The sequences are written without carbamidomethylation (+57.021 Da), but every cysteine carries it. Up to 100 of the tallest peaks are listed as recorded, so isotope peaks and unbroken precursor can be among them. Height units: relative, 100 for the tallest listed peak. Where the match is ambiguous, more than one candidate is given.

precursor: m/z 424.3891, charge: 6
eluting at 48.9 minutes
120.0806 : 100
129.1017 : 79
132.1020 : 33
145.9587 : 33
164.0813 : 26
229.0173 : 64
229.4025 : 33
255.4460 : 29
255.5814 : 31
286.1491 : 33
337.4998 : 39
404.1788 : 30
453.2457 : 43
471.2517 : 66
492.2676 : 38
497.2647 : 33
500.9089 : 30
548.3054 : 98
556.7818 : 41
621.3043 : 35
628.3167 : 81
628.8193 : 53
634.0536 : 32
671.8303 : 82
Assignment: KSAPSIPKENFSCLTRLDHNRA
P(correct): 60%
Labelled peaks: 120.0806: imm F, 453.2457: b5-H2O, 471.2517: b5, 497.2647: y4, 548.3054: y9^2+, 628.3167: y10^2+, 628.8193: y10^2+ M+1, 671.8303: y11^2+

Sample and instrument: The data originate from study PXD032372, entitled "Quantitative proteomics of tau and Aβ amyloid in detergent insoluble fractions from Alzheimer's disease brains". Source species: Homo sapiens. Conditions of this sample: material: frontal cortex; clinical group: Alzheimer's disease. The enzyme used for digestion was Lys-N. The instrument was Orbitrap Eclipse, and the fragmentation method was HCD.